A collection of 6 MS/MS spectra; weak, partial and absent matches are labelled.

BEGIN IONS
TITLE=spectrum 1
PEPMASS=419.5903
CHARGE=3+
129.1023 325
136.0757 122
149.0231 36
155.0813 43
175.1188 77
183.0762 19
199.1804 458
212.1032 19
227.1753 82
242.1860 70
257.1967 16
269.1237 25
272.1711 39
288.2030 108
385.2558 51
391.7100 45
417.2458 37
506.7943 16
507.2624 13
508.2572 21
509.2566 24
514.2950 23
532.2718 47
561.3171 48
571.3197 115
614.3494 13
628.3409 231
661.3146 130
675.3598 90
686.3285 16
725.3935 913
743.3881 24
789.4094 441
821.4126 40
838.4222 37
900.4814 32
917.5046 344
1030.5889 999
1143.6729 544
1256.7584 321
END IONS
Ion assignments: y1 (175.1188), y2 (288.2030), y3 (417.2458), y4 (532.2718), y5 (661.3146), y6 (789.4094), y7 (917.5046), y8 (1030.5889), y9 (1143.6729), b2 (227.1753), y7-NH3 (900.4814), y8-H2O²⁺ (506.7943), a2 (199.1804), parent (1256.7584), internal-LK (242.1860), internal-KK (257.1967)
Rank 1: LILKKEDEIR
Reliability: firm, 99%
Close rivals: none

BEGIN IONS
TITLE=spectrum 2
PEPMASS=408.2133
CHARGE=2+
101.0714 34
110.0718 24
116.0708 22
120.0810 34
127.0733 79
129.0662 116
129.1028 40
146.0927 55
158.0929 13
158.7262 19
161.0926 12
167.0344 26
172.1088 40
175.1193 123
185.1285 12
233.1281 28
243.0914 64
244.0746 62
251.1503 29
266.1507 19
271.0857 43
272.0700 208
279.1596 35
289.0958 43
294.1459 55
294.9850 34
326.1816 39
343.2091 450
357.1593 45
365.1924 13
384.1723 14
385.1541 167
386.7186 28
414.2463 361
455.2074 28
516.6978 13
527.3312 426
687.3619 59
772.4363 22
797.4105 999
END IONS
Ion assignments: y1 (175.1193), y3 (343.2091), y4 (414.2463), y5 (527.3312), y6 (687.3619), b2 (289.0958), y1-NH3 (158.0929), y3-NH3 (326.1816), b2-H2O (271.0857), b2-NH3 (272.0700), b3-H2O (384.1723), b3-NH3 (385.1541), b4-H2O (455.2074), a1 (101.0714), internal-LA (185.1285)
Rank 1: QC[Carbamidomethyl]LAPAR
Reliability: firm, 99%
Close rivals: none

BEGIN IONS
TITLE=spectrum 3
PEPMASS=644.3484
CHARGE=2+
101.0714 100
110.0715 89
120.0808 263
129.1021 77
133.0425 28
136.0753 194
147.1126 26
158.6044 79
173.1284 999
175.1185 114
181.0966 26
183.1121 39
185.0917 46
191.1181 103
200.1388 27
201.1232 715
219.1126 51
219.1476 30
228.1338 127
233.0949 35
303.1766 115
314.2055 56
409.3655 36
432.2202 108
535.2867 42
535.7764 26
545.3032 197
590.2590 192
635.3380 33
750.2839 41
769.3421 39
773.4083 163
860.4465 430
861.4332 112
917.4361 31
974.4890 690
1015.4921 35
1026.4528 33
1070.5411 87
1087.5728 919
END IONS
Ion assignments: y1 (175.1185), y2 (303.1766), y3 (432.2202), y4 (545.3032), y6 (773.4083), y7 (860.4465), y8 (974.4890), y9 (1087.5728), b2 (201.1232), b3 (314.2055), y9-NH3 (1070.5411), y9-H2O²⁺ (535.2867), y9-NH3²⁺ (535.7764), b2-H2O (183.1121), a2 (173.1284), parent-H2O²⁺ (635.3380), internal-LN-CO (200.1388), internal-LN (228.1338), Imm-Q (101.0714)
Rank 1: TVLNSEVLEQR
Reliability: firm, 99%
Close rivals: none

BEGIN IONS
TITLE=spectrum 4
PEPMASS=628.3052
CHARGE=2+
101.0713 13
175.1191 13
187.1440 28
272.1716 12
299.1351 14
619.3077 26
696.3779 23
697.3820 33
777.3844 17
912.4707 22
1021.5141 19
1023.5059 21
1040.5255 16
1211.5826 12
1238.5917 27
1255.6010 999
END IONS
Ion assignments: y1 (175.1191), b3 (299.1351), y7-NH3 (777.3844), parent-H2O²⁺ (619.3077), parent (1255.6010)
Rank 1: [Acetyl]-AANYSSTSTRR
Reliability: tentative, 60%
Close rivals: none

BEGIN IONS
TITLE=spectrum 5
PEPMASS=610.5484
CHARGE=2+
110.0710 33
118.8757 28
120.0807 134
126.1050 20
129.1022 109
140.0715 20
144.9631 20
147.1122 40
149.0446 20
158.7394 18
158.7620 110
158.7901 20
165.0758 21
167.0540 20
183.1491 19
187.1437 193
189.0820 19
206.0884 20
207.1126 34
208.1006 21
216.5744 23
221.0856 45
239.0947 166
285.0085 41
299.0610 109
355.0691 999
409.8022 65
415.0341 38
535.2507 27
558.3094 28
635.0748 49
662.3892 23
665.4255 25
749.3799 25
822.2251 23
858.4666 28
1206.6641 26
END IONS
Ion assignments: none made
Rank 1: unknown

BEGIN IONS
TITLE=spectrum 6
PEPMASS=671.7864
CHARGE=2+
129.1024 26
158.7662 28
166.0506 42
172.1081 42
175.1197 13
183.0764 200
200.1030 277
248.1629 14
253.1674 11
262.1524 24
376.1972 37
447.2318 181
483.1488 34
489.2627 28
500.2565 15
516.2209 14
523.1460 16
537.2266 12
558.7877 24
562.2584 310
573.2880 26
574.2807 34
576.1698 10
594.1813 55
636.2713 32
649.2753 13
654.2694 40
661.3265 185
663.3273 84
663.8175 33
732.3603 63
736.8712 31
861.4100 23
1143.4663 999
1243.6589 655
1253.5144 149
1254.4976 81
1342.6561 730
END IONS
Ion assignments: none made
Rank 1: no reliable match

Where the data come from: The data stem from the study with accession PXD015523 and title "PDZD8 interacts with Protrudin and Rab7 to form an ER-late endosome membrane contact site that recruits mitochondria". The sample is from Homo sapiens. Cleaved with trypsin. MS instrument: Q Exactive Plus. Processing: isotope clusters collapsed and converted to charge 1; other peaks left as measured.